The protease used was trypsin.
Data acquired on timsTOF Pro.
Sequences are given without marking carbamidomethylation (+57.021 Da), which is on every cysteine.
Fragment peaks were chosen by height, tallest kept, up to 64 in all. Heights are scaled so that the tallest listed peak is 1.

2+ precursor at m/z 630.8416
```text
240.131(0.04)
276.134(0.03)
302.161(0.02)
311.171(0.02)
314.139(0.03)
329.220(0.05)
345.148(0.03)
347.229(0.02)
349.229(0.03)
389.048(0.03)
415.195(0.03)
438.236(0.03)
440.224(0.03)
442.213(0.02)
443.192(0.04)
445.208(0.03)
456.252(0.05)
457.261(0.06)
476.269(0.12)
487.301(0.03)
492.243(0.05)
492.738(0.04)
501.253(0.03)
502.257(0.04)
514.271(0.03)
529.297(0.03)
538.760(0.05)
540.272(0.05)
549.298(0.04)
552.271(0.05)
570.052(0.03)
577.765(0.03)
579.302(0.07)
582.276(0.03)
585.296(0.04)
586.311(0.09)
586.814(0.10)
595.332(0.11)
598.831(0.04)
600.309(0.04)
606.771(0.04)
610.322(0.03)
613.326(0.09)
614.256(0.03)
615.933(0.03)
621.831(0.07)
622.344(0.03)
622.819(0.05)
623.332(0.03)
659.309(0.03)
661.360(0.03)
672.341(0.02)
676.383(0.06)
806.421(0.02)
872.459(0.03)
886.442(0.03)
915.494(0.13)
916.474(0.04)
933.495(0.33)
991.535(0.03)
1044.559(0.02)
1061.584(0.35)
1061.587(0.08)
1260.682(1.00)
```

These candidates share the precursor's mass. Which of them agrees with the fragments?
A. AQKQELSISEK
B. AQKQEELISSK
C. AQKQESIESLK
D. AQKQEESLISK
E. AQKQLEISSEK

Final answer: C, AQKQESIESLK. Matched b and y ions by option: 7 for A, 7 for B, 10 for C, 8 for D and 4 for E.

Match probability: 0.99
Explained peaks: b3-17 at 311.171 | y3-18 at 329.220 | y3 at 347.229 | b4 at 456.252 | y4 at 476.269 | b9-18(2+) at 492.243 | b9-17(2+) at 492.738 | b9(2+) at 501.253 | b5 at 585.296 | y10-18(2+) at 586.311 | y10-17(2+) at 586.814 | y10(2+) at 595.332 | precursor-18(2+) at 621.831 | b6 at 672.341 | y6 at 676.383 | y8-18 at 915.494 | y8-17 at 916.474 | y8 at 933.495 | y9-17 at 1044.559 | y9 at 1061.584 | precursor at 1260.682